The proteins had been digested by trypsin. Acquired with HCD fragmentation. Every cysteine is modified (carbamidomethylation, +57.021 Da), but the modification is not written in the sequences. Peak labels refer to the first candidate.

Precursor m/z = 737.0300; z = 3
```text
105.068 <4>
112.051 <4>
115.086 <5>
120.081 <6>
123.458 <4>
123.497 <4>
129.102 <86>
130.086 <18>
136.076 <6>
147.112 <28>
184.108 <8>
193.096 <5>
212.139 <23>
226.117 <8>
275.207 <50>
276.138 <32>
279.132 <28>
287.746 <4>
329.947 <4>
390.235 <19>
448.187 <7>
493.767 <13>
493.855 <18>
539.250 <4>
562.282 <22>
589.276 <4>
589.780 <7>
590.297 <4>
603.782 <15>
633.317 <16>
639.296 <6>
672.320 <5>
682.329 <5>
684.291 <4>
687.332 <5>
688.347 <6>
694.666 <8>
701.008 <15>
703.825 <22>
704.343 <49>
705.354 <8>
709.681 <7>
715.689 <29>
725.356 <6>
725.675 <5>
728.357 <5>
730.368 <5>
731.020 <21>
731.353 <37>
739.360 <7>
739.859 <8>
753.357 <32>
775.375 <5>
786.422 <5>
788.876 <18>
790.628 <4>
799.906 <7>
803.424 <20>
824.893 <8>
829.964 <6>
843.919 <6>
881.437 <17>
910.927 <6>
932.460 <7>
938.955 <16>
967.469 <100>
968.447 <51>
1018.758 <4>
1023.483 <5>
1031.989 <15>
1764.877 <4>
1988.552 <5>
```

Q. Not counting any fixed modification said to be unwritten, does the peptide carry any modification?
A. Yes, the peptide is modified: oxidation on M1.

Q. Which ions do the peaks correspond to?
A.
* 147.112 = y(1) +K
* 275.207 = y(2) +K
* 390.235 = y(3) +D
* 562.282 = y(5) +GD
* 633.317 = y(6) +A
* 803.424 = y(8) +VA
* 932.460 = y(9) +E
* 799.906 = y(14)²⁺
* 881.437 = y(15)²⁺ +Y
* 938.955 = y(16)²⁺ +D
* 967.469 = y(17)²⁺ +G
* 276.138 = b(2) +M[+15.9949]K
* 448.187 = b(4) +GD
* 603.782 = b(9)²⁺
* 639.296 = b(10)²⁺ +A
* 703.825 = b(11)²⁺ +E
* 753.357 = b(12)²⁺ +V
* 788.876 = b(13)²⁺ +A
* 1031.989 = b(18)²⁺
* 129.102 = y(1)-H2O
* 130.086 = y(1)-NH3
* 687.332 = y(7)-NH3
* 212.139 = b(2)-CH4SO
* 715.689 = parent-CH4SO³⁺
* 731.020 = parent-H2O³⁺
* 731.353 = parent-NH3³⁺
* 136.076 = Imm-Y

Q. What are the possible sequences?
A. M[+15.9949]KGDYYRYLAEVAAGDDKK, probability 99%

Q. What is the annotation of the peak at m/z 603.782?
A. The peak at m/z 603.782 is b(9)²⁺: the first 9 residues (MKGDYYRYL), charge 2+.